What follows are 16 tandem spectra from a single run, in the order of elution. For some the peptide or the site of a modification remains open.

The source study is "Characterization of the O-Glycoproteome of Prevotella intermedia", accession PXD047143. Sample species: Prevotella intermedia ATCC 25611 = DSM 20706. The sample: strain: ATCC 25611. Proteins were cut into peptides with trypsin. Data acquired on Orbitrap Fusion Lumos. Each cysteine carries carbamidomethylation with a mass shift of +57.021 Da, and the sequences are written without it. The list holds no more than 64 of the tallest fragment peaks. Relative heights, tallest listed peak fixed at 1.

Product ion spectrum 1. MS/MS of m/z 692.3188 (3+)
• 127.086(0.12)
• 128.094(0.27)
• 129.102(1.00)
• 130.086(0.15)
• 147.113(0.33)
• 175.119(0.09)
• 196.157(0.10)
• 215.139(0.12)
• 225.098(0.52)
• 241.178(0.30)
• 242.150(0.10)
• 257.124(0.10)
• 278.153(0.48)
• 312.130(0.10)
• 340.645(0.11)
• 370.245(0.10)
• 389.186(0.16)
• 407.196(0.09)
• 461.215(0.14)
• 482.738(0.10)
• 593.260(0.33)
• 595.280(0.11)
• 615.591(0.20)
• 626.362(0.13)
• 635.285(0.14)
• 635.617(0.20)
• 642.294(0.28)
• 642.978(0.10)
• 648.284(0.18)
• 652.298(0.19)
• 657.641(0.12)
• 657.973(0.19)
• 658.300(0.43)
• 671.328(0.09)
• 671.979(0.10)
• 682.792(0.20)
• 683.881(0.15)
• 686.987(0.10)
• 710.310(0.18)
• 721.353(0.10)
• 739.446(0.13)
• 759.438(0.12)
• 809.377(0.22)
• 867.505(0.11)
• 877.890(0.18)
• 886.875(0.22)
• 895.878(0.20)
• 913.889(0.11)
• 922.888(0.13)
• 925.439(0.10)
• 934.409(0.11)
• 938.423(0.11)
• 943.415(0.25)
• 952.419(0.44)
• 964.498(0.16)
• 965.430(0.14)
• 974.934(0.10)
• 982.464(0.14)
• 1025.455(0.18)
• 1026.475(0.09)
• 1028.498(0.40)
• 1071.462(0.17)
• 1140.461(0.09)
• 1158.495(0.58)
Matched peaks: y1 (147.113), y2 (278.153), y3 (407.196), y5 (593.260), y6 (721.353), y8 (925.439), b3 (370.245), b5 (626.362), b6 (739.446), b7 (867.505), y1-H2O (129.102), y1-NH3 (130.086), y3-H2O (389.186)
Proposed sequence: KLQQQLQETGFKGEEMK with an iron(III) ion in place of three protons (+52.911 Da) (unlocalised)
Match probability: 90%
Measured neutral mass: 2073.935 Da

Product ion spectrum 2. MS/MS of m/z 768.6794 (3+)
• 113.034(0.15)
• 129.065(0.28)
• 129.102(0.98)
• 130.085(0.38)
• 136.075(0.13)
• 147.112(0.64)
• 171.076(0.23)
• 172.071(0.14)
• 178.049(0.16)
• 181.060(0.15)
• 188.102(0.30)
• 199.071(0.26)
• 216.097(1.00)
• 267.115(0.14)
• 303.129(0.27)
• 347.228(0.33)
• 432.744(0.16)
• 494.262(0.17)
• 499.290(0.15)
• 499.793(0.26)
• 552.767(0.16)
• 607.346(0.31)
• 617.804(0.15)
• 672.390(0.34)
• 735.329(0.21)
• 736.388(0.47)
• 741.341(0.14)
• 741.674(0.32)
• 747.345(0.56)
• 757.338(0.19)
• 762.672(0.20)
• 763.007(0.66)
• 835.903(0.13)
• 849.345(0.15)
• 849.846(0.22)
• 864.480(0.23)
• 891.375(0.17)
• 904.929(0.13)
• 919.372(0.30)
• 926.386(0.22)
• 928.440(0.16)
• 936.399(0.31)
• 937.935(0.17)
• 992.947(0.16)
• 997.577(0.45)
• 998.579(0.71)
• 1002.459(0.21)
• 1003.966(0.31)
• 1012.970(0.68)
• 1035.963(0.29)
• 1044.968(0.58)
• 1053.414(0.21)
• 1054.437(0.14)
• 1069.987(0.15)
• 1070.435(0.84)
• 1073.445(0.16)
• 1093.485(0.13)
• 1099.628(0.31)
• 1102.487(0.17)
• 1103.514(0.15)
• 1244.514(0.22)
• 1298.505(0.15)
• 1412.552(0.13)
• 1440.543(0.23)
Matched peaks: y1 (147.112), y3 (347.228), y4 (494.262), y5 (607.346), y13 2+ (835.903), y17 2+ (1044.968), b2 (216.097), b3 (303.129), b8 (919.372), b14 2+ (849.345), y1-H2O (129.102), y1-NH3 (130.085), y16-NH3 2+ (992.947), y17-CH4SO 2+ (1012.970), y17-H2O 2+ (1035.963), y18-NH3 2+ (1093.485), b2-NH3 (199.071), a2 (188.102), a8 (891.375), p-CH4SO 3+ (747.345), p-H2O 3+ (762.672), p-NH3 3+ (763.007), imm Y (136.075), b14 2+ isotope (849.846)
Proposed sequence: TNSESDREYT[Formyl]NEKDLM[Oxidation]SLK
Match probability: 20%
Alternatives: TNSESDREYTNEK[Formyl]DLM[Oxidation]SLK (20%); another sequence or form (60%)
Measured neutral mass: 2303.016 Da

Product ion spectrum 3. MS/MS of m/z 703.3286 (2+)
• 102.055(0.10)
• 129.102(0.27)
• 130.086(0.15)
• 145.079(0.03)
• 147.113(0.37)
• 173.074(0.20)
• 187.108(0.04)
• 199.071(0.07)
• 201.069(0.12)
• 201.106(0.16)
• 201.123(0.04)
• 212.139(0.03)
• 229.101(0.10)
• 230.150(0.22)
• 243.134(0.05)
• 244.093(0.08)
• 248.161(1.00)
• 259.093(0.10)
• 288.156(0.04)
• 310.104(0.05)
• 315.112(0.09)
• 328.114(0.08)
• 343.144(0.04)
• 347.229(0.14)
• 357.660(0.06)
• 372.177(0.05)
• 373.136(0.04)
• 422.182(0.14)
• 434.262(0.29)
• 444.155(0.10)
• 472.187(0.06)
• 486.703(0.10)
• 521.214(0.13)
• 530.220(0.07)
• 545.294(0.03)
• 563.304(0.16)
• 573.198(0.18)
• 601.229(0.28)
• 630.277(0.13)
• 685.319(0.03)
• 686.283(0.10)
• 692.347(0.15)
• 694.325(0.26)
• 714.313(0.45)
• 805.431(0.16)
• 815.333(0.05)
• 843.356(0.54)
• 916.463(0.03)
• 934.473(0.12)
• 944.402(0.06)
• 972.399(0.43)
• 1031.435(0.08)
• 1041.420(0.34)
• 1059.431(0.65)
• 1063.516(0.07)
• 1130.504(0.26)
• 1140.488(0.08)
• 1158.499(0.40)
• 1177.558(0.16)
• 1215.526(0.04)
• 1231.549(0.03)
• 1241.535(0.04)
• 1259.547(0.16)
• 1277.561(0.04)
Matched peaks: none made
Proposed sequence: not identified
Measured neutral mass: 1404.643 Da

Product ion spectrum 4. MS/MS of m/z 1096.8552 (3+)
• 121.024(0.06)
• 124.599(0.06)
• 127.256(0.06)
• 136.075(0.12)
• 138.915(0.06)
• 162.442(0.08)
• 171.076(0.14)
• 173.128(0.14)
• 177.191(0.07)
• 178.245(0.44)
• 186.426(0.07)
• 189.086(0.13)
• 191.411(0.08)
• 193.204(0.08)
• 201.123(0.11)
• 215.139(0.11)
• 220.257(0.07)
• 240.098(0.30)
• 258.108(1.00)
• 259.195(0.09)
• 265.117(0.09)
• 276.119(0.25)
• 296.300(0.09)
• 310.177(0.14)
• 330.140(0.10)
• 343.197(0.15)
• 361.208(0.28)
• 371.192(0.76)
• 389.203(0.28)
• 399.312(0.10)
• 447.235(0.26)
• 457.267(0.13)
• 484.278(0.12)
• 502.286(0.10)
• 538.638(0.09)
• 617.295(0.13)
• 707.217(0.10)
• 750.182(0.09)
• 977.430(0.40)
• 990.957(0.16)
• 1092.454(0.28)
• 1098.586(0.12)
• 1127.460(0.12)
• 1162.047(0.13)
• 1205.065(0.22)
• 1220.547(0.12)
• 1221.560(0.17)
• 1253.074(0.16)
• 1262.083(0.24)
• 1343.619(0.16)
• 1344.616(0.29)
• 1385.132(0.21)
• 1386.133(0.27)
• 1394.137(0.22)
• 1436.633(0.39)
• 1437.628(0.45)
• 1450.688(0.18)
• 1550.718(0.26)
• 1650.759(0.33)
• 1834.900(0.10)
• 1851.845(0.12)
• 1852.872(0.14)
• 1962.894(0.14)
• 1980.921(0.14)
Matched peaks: none made
Proposed sequence: none found
Measured neutral mass: 3287.544 Da

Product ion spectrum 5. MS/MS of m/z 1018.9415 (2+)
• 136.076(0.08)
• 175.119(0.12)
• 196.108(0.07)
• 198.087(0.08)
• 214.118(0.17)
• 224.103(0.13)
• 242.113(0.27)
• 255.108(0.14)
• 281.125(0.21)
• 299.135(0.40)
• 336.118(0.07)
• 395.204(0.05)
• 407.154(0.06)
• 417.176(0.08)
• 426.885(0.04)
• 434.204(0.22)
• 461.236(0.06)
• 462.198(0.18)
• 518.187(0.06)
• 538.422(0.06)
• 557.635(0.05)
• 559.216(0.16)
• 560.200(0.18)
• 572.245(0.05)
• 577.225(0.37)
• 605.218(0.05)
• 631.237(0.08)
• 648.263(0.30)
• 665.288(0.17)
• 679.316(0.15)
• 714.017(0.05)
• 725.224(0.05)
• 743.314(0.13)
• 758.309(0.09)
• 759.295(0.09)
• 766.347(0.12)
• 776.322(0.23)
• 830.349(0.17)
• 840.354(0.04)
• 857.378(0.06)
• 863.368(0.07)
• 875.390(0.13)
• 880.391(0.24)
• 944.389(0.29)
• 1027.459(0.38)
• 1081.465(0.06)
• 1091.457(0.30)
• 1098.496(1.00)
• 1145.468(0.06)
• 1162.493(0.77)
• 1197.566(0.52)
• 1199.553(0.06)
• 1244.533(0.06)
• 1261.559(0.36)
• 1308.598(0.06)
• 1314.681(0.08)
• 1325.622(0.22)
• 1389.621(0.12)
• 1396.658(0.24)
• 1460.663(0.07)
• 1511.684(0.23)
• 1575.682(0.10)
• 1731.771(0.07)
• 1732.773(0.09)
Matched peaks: y1 (175.119), y4 (572.245), y6 (743.314), y7 (830.349), y8 (944.389), y9 (1091.457), y10 (1162.493), y11 (1261.559), y12 (1389.621), y13 (1460.663), y14 (1575.682), b2 (242.113), b3 (299.135), b4 (462.198), b5 (577.225), b6 (648.263), b7 (776.322), b8 (875.390), y6-CH4SO (679.316), y7-CH4SO (766.347), y8-CH4SO (880.391), y9-CH4SO (1027.459), y10-CH4SO (1098.496), y10-NH3 (1145.468), y11-CH4SO (1197.566), y11-NH3 (1244.533), y12-CH4SO (1325.622), y13-CH4SO (1396.658), y14-CH4SO (1511.684), y16-CH4SO (1731.771), b2-H2O (224.103), b3-H2O (281.125), b5-H2O (559.216), b5-NH3 (560.200), b6-NH3 (631.237), b7-H2O (758.309), b7-NH3 (759.295), b8-H2O (857.378), a2 (214.118), a4 (434.204), internal GYD (336.118), internal GYDA (407.154), imm Y (136.076), y16-CH4SO isotope (1732.773)
Proposed sequence: [Delta:H(2)C(2)]-NTGYDAQVAFNSGNSM[Oxidation]YR
Match probability: 65%
Alternatives: another sequence or form (35%)
Measured neutral mass: 2035.868 Da

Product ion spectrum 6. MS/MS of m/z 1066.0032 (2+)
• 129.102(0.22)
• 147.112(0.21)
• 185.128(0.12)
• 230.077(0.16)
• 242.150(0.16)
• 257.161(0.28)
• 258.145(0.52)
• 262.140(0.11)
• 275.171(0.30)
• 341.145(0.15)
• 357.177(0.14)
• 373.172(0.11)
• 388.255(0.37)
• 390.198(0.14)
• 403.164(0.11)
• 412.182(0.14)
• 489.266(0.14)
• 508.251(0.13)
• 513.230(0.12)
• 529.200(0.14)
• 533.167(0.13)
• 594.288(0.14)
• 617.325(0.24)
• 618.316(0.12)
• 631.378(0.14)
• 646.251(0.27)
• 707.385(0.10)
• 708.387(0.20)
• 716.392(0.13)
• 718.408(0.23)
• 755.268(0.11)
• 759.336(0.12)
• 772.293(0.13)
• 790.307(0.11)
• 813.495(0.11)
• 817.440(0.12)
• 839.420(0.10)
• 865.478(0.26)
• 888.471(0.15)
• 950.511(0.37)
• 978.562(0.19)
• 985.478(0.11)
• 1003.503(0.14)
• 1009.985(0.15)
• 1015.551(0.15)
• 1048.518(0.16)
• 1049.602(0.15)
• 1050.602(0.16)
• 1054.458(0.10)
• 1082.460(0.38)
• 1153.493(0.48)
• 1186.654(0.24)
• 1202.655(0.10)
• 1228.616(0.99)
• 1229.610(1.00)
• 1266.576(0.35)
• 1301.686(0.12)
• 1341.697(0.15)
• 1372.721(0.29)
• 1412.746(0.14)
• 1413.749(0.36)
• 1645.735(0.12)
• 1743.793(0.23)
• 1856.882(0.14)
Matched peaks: y1 (147.112), y2 (262.140), y3 (390.198), y4 (489.266), y5 (617.325), y6 (716.392), y7 (817.440), y8 (888.471), y9 (1003.503), y11 (1228.616), y12 (1341.697), b2 (230.077), b7 (790.307), y1-H2O (129.102), y3-NH3 (373.172), b7-H2O (772.293), internal PQD (341.145), internal PQDA (412.182), internal PQDAT (513.230), y11 isotope (1229.610)
Proposed sequence: NDNN[Deamidated]ALM[Oxidation]IPQDATVQVQDK
Match probability: 55%
Alternatives: NDN[Deamidated]NALM[Oxidation]IPQDATVQVQDK (20%); another sequence or form (25%)
Measured neutral mass: 2129.992 Da

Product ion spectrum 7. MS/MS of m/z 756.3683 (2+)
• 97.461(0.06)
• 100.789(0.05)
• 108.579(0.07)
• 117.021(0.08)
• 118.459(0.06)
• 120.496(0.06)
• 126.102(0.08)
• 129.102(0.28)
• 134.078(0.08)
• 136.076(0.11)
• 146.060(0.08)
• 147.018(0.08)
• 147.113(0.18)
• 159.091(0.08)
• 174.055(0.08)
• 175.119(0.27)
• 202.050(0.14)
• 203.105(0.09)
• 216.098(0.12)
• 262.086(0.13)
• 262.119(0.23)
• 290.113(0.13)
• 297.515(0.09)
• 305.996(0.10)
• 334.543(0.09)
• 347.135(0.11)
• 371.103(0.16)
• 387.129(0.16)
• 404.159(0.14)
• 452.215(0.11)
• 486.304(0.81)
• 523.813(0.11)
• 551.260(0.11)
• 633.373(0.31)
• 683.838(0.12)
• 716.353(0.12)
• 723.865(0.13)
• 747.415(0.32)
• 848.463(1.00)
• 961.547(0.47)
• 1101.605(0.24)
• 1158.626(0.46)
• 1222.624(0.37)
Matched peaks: y1 (175.119), y4 (486.304), y5 (633.373), y6 (747.415), y7 (848.463), y8 (961.547), y11 (1222.624), b2 (290.113), b3 (347.135), b4 (404.159), y10-CH4SO (1101.605), y11-CH4SO (1158.626), a2 (262.119), internal TN (216.098), internal GGM[Oxidation] (262.086), imm W (159.091)
Proposed sequence: W[Dioxidation]AGGM[Oxidation]LTNFPTIR
Match probability: 90%
Measured neutral mass: 1510.722 Da

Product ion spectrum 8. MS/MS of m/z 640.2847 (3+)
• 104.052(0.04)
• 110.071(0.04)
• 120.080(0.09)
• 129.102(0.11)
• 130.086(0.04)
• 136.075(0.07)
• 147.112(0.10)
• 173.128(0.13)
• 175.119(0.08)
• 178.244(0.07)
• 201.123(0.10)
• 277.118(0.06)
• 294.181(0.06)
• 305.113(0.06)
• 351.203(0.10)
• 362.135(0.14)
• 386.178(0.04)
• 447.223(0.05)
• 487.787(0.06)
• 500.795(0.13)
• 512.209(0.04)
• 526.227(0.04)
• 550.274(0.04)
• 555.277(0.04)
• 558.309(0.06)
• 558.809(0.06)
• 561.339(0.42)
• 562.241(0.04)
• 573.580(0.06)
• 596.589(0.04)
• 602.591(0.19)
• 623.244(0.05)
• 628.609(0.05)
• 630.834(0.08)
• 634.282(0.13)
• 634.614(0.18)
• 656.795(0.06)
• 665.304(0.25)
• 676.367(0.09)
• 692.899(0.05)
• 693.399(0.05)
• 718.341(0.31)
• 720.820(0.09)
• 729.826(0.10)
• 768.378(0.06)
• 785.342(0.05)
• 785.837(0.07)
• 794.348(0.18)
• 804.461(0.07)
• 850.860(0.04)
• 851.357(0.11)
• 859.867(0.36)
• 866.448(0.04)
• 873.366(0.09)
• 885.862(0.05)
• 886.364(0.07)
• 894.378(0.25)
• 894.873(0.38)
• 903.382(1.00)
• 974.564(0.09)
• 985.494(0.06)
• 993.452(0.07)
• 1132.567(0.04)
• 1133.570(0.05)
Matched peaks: y1 (175.119), y4 (550.274), y6 (768.378), y12 2+ (729.826), y13 2+ (794.348), y14 2+ (859.867), y14 3+ (573.580), y15 2+ (903.382), y15 3+ (602.591), b2 (201.123), y3-NH3 (386.178), y8-NH3 (993.452), y12-H2O 2+ (720.820), y13-H2O 2+ (785.342), y13-NH3 2+ (785.837), y14-H2O 2+ (850.860), y14-NH3 2+ (851.357), y15-H2O 2+ (894.378), y15-NH3 2+ (894.873), a2 (173.128), p-H2O 3+ (634.282), p-NH3 3+ (634.614), imm M (104.052), imm F (120.080)
Proposed sequence: ISMEEPLANQAFFNNR with a calcium ion in place of two protons (+37.947 Da); the site is not settled
Match probability: 40%
Alternatives: another sequence or form (60%)
Measured neutral mass: 1917.832 Da

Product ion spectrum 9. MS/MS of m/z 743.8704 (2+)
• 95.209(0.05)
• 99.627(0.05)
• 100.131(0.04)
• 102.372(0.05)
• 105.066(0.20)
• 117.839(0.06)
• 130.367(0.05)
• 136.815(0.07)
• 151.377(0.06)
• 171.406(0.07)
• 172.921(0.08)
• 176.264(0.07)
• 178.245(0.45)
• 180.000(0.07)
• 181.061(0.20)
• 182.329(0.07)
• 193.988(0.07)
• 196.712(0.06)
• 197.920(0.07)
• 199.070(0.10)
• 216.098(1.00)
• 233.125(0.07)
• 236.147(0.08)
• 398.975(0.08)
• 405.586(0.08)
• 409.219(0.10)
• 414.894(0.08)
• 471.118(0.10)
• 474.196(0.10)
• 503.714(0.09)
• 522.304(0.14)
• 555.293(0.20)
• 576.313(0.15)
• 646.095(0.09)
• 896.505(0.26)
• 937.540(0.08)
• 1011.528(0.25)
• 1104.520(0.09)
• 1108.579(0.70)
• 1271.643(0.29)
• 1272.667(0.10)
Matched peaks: y3 (409.219), y4 (522.304), y7 (896.505), y8 (1011.528), y9 (1108.579), y10 (1271.643), b2 (216.098), b2-NH3 (199.070), internal PDAW[Trp->Kynurenin] (474.196)
Proposed sequence: SQYPDAW[Trp->Kynurenin]LLYAR
Match probability: 85%
Alternatives: another sequence or form (15%)
Measured neutral mass: 1485.726 Da

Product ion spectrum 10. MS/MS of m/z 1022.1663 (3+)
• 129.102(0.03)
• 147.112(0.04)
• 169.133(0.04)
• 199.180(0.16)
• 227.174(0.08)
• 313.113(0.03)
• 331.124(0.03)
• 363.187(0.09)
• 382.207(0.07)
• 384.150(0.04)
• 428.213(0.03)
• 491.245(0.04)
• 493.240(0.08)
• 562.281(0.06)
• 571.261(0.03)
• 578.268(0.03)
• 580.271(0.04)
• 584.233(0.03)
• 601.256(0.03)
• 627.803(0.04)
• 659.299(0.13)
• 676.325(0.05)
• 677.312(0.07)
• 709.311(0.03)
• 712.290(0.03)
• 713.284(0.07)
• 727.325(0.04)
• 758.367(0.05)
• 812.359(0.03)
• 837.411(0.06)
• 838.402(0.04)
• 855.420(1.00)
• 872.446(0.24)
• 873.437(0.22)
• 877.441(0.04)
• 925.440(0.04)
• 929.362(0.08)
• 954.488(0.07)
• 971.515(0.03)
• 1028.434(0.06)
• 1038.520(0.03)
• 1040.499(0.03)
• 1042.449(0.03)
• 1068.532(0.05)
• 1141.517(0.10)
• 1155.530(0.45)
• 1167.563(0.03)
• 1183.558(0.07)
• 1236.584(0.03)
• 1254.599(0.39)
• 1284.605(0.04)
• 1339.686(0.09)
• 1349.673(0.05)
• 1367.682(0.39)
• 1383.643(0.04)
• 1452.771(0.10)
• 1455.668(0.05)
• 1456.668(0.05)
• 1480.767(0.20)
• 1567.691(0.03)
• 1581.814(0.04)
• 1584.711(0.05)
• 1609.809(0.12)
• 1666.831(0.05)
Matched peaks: none made
Proposed sequence: no peptide assigned
Measured neutral mass: 3063.477 Da

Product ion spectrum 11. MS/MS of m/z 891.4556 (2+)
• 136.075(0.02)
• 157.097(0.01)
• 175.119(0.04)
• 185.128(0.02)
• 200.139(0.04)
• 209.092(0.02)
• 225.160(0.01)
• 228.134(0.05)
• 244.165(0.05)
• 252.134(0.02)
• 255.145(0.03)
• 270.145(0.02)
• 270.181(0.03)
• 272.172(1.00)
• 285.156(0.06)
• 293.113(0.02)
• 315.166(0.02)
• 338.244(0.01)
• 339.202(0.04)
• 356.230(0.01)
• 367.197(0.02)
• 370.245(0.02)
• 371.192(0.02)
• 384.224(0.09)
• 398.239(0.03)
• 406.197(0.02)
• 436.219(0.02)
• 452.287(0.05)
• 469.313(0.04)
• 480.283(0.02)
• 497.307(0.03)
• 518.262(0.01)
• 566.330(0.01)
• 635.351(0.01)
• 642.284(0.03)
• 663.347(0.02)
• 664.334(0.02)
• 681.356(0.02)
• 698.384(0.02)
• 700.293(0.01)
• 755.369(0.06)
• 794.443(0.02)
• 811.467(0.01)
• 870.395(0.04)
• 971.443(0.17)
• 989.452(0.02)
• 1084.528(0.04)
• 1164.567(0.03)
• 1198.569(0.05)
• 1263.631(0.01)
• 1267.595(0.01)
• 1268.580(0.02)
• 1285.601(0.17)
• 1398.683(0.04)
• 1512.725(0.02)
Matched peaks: y1 (175.119), y2 (272.172), y6 (642.284), y7 (755.369), y8 (870.395), y9 (971.443), y10 (1084.528), y11 (1198.569), y12 (1285.601), y13 (1398.683), y14 (1512.725), b2 (157.097), b3 (270.181), b4 (384.224), b5 (497.307), b7 (698.384), b8 (811.467), y2-NH3 (255.145), y12-H2O (1267.595), y12-NH3 (1268.580), b4-NH3 (367.197), b5-NH3 (480.283), b6-H2O (566.330), b7-NH3 (681.356), b8-NH3 (794.443), a4 (356.230), a5 (469.313), internal LN-CO (200.139), internal LN (228.134), internal GLN (285.156), internal NIS (315.166), internal GLNI (398.239)
Proposed sequence: VGLNISNITDID[Dehydrated]GTDPR
Match probability: 35%
Alternatives: VGLNISNITDIDGTD[Dehydrated]PR (35%); VGLNISNITDIDGT[Dehydrated]DPR (20%)
Measured neutral mass: 1780.897 Da

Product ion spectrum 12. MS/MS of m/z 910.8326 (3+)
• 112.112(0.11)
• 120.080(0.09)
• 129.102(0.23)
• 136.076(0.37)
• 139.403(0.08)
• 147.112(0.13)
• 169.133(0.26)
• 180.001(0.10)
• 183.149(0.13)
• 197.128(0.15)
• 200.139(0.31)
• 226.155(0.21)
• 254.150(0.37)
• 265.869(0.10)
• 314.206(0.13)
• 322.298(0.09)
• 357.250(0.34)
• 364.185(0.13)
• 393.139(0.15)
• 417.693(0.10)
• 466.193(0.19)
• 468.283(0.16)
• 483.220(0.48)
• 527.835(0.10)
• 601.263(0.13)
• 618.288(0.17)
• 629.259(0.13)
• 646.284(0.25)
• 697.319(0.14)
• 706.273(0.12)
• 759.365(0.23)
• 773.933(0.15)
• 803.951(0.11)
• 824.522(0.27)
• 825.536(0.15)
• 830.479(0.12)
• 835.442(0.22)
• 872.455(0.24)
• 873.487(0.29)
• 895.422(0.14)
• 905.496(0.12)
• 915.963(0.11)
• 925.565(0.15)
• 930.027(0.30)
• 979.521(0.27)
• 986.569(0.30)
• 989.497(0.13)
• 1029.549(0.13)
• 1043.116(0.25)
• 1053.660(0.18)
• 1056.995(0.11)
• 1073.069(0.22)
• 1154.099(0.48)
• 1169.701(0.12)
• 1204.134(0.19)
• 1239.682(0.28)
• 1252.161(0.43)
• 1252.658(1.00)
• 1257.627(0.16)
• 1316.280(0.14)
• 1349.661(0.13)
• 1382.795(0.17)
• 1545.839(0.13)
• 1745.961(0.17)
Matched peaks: y1 (147.112), y3 (357.250), y7 (824.522), y8 (925.565), y9 (1053.660), y12 (1382.795), y13 (1545.839), y15 (1745.961), y15 2+ (873.487), y16 2+ (930.027), y17 2+ (986.569), y18 2+ (1043.116), b2 (254.150), b4 (483.220), b5 (646.284), b6 (759.365), b7 (872.455), y1-H2O (129.102), y4-H2O (468.283), b4-NH3 (466.193), b5-NH3 (629.259), a1 (112.112), a2 (226.155), a5 (618.288), internal LIS (314.206), internal SLY (364.185), internal NDY (393.139), imm Y (136.076)
Proposed sequence: [Delta:H(2)C(2)]-LNNDYILISLYVDDKTPLKEPIK
Match probability: 80%
Alternatives: another sequence or form (20%)
Measured neutral mass: 2729.476 Da

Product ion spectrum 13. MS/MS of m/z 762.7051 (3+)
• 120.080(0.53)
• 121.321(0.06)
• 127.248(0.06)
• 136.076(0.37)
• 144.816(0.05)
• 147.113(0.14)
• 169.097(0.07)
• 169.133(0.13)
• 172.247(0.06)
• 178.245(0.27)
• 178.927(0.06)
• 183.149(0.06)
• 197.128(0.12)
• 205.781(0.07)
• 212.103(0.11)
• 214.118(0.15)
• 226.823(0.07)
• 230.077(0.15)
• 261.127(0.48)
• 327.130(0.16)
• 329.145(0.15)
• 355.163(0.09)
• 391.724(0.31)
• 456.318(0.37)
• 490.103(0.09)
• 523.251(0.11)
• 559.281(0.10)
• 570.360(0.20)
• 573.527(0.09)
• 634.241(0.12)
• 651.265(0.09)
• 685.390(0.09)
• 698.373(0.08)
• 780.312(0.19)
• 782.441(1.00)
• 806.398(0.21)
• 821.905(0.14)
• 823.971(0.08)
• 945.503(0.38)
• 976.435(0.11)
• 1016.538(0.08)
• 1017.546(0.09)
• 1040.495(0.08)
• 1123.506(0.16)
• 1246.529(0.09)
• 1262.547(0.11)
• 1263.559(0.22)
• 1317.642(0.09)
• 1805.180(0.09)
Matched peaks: y1 (147.113), y4 (456.318), y5 (570.360), y6 (685.390), y7 (782.441), y7 2+ (391.724), y8 (945.503), y9 (1016.538), b2 (214.118), b3 (329.145), b7 (780.312), b9 (976.435), b10 (1123.506), internal PV-CO (169.133), internal PV (197.128), internal NP (212.103), internal ND (230.077), internal PDN (327.130), internal PDNPV (523.251), imm F (120.080), imm Y (136.076), y9 isotope (1017.546)
Proposed sequence: VNDANIEPVFFAYPDNPVLK and an aluminium ion in place of three protons (+23.958 Da), position not fixed by the fragments
Match probability: 90%
Measured neutral mass: 2285.093 Da

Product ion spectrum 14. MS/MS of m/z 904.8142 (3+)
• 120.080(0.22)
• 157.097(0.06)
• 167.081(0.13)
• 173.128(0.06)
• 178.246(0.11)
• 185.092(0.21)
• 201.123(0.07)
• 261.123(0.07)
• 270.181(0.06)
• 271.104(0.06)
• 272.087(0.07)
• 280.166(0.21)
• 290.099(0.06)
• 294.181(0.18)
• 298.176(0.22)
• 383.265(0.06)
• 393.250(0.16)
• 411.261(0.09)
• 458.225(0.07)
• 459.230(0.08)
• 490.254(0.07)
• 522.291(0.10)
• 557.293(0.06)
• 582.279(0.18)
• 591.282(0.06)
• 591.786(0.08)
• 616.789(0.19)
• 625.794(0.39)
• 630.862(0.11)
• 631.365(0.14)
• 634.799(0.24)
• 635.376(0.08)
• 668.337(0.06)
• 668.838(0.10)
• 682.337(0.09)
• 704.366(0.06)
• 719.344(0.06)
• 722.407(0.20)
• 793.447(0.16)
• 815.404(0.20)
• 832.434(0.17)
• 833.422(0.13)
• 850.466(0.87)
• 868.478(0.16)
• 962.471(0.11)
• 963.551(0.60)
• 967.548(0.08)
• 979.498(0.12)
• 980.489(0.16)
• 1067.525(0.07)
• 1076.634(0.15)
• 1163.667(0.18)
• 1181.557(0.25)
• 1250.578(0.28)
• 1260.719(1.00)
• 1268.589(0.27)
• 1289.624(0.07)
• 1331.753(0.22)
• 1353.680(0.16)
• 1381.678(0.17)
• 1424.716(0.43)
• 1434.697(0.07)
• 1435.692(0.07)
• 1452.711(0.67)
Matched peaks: y2 (294.181), y3 (393.250), y4 (522.291), y5 (635.376), y6 (722.407), y7 (793.447), y8 (850.466), y9 (963.551), y10 (1076.634), y11 (1163.667), y12 (1260.719), y12 2+ (630.862), y13 (1331.753), b4 (459.230), b6 (719.344), b7 (832.434), b8 (979.498), b8 2+ (490.254), b10 (1181.557), b10 2+ (591.282), b11 (1268.589), b11 2+ (634.799), b12 (1381.678), b13 (1452.711), b7-NH3 (815.404), b8-NH3 (962.471), b10-H2O 2+ (582.279), b11-H2O (1250.578), b11-H2O 2+ (625.794), b12-H2O 2+ (682.337), b13-H2O (1434.697), b13-NH3 (1435.692), a12 (1353.680), a13 (1424.716), internal PS-CO (157.097), internal PS-H2O (167.081), internal SL-CO (173.128), internal PS (185.092), internal SL (201.123), internal PY (261.123), internal SN[Deamidated]S-H2O (272.087), internal PSI-H2O (280.166), internal SN[Deamidated]S (290.099), internal PSI (298.176), internal PSII (411.261), imm F (120.080), b10 2+ isotope (591.786), y12 2+ isotope (631.365)
Proposed sequence: QSSRPYLFSN[Deamidated]SLAPSIIGASLEVFK
Match probability: 90%
Measured neutral mass: 2711.421 Da

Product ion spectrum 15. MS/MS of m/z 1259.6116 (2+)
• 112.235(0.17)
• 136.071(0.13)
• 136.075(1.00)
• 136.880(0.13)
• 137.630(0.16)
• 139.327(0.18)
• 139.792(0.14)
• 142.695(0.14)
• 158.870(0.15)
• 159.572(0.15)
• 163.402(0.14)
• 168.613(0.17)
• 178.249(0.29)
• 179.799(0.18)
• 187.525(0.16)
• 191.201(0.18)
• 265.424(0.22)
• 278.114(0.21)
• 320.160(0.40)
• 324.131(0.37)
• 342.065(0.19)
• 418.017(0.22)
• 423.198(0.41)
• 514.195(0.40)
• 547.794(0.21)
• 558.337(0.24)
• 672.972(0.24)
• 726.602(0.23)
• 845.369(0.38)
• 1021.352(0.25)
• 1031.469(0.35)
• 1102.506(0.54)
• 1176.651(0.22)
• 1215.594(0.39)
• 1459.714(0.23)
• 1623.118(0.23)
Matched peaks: none made
Proposed sequence: unidentified
Measured neutral mass: 2517.209 Da

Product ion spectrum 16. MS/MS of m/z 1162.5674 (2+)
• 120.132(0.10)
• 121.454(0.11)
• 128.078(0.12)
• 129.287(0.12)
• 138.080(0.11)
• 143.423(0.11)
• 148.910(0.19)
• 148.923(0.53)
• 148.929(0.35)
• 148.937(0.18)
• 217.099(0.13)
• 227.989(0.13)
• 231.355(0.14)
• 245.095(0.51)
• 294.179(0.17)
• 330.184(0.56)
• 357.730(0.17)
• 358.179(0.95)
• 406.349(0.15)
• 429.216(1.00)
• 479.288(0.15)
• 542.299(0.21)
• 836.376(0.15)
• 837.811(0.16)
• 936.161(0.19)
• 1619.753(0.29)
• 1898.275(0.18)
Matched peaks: y8 (836.376), b2 (245.095), b3 (358.179), b4 (429.216), b5 (542.299), a2 (217.099), a3 (330.184)
Proposed sequence: [Acetyl]-MALALYPVSMQQIMDIADSGK
Match probability: 40%
Alternatives: another sequence or form (60%)
Measured neutral mass: 2323.120 Da